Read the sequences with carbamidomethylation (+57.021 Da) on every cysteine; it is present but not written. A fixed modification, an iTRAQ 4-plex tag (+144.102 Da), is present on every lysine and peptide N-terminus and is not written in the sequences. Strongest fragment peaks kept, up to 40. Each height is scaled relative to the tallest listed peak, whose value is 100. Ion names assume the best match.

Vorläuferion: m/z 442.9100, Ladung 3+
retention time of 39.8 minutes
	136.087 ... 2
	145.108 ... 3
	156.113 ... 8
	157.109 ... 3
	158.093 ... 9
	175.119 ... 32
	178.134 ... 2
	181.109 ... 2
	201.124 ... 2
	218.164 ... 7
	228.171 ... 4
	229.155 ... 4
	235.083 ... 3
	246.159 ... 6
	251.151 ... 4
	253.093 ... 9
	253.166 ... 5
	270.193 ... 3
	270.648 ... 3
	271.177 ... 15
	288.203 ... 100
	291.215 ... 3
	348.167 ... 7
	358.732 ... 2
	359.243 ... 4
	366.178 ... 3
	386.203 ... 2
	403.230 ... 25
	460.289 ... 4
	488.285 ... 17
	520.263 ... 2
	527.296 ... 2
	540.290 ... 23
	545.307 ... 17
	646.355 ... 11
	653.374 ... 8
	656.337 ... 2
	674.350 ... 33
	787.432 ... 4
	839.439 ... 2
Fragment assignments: y1 175.119, y2 288.203, y3 403.230, y4 540.290, y4^2 270.648, y5 653.374, y7 839.439, b1 246.159, b2 359.243, b3 488.285, b4 545.307, b5 674.350, b6 787.432, b8^2 520.263, y1-18 157.109, y1-17 158.093, y2-18 270.193, y2-17 271.177, y3-17 386.203, b4-18 527.296, b5-18 656.337, a1 218.164, a3 460.289, a5 646.355, int(LH) 251.151, int(HD) 253.093, int(LHD) 366.178, whole tag 145.108
First choice: TLEGELHDLR
Probability: 0.99
PTMs: only the fixed ones
Calculated monoisotopic mass: 1325.7061 Da
Backbone bonds with an ion: 9 of 9
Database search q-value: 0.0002
Neutral mass: 1325.708 Da
Order taken from the database: none

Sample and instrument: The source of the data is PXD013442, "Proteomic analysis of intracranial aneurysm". Sample organism: Homo sapiens. The sample was digested using trypsin. Measured on LTQ Orbitrap (HCD).